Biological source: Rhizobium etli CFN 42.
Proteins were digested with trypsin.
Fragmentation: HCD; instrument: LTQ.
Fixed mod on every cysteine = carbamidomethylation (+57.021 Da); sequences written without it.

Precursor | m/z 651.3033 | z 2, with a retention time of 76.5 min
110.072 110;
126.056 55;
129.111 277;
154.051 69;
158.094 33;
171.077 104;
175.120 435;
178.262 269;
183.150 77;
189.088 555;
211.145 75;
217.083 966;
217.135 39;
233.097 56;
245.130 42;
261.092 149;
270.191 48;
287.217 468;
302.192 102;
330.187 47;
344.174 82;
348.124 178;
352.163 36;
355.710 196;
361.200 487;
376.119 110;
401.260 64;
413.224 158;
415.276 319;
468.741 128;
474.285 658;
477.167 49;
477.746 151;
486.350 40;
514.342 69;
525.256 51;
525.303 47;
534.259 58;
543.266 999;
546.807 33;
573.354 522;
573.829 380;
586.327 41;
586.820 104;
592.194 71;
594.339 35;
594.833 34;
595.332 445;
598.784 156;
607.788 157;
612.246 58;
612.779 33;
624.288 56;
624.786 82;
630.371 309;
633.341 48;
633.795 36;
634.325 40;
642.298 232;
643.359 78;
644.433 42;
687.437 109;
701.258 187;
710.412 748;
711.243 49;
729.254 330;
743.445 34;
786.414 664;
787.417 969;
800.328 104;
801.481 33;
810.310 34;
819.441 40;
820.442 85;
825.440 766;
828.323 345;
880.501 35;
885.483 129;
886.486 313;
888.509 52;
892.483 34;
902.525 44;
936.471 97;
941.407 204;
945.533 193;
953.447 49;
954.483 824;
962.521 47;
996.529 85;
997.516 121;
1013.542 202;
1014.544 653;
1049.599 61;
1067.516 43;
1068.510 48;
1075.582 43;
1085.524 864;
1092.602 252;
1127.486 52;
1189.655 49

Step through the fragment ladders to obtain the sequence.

From precursor m/z 651.3033 and charge 2+, the neutral mass comes to 1300.592 Da.

Beginning at water plus a proton (19.018), read the y ions from the C-terminus:
y1 175.120: +156.102 = R
y2 361.200: +186.080 = W
y3 474.285: +113.085 = L/I
y4 573.354: +99.069 = V
y5 710.412: +137.058 = H
y6 825.440: +115.028 = D
y7 954.483: +129.043 = E
y8 1085.524: +131.041 = M
Last y ion to MH+: 216.08 = a gap that could be D + T, or E + S

b ladder, starting at 1.007 for a proton, read from the N-terminus:
b2 217.083: +216.076 = a gap that could be D + T, or E + S
b3 348.124: +131.041 = M
b4 477.167: +129.043 = E
b5 592.194: +115.027 = D
b6 729.254: +137.060 = H
b7 828.323: +99.069 = V
b8 941.407: +113.084 = L/I
b9 1127.486: +186.079 = W
Remainder from the last b ion to MH+ minus water: 156.10 = R

What the steps support is [216.076]MEDHVLWR; they leave the rest open. L stands for leucine or isoleucine, which have the same mass.

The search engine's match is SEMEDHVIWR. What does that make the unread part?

216.076 Da is SE, whose residues add up to 216.075.
Its calculated mass is 1300.587 Da, and the precursor gives 1300.592.

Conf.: secure, 99%
Fragment assignments:
110.07 Imm-H
158.09 y1-NH3
175.12 y1
189.09 a2
217.08 b2
233.10 internal EM-CO
261.09 internal EM
344.17 y2-NH3
348.12 b3
352.16 internal DHV
355.71 y5^2+
361.20 y2
376.12 internal MED
413.22 y6^2+
468.74 y7-H2O^2+
474.29 y3
477.17 b4
477.75 y7^2+
534.26 y8-H2O^2+
543.27 y8^2+
573.35 y4
592.19 b5
598.78 y9-H2O^2+
607.79 y9^2+
642.30 prec-H2O^2+
701.26 a6
710.41 y5
711.24 b6-H2O
729.25 b6
800.33 a7
810.31 b7-H2O
825.44 y6
828.32 b7
936.47 y7-H2O
941.41 b8
954.48 y7
1067.52 y8-H2O
1068.51 y8-H2O iso1
1085.52 y8
1127.49 b9